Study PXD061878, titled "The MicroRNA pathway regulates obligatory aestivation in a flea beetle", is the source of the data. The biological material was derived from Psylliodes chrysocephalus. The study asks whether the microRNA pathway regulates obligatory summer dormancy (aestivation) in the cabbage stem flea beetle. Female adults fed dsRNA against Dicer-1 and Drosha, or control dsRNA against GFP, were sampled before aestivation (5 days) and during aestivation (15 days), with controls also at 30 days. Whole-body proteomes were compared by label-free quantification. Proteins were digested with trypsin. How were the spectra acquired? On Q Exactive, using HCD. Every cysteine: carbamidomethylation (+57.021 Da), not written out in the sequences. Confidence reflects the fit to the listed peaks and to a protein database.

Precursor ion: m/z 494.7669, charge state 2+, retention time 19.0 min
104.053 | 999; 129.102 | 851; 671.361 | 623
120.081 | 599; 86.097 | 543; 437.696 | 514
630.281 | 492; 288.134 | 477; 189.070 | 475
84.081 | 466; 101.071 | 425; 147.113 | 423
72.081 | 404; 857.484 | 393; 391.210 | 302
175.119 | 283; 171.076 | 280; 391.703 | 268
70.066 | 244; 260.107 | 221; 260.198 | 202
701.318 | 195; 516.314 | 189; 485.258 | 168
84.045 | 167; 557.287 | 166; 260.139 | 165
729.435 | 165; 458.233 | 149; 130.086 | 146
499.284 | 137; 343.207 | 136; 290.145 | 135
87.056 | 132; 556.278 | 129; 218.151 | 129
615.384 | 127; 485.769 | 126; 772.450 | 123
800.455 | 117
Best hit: MGANVQQLK, probability 99%
Molecular formula: C41H73N13O13S
Precursor mass error: +2.1 ppm
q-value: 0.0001
Source protein: UBX domain-containing protein 4 (PSYICH_LOCUS11067, A0A9P0GF24)
Species: Psylliodes chrysocephalus
Measured neutral mass: 987.519 Da
Peak identities:
imm. V: 72.081
imm. Q-NH3: 84.045
imm. K-NH3: 84.081
imm. L/I: 86.097
imm. N: 87.056
imm. Q: 101.071
imm. M: 104.053
y1-H2O: 129.102
y1-NH3: 130.086
y1: 147.113
b2: 189.070
b3: 260.107
y2: 260.198
y4-NH3: 499.284
y4: 516.314
y5: 615.384
y8: 857.484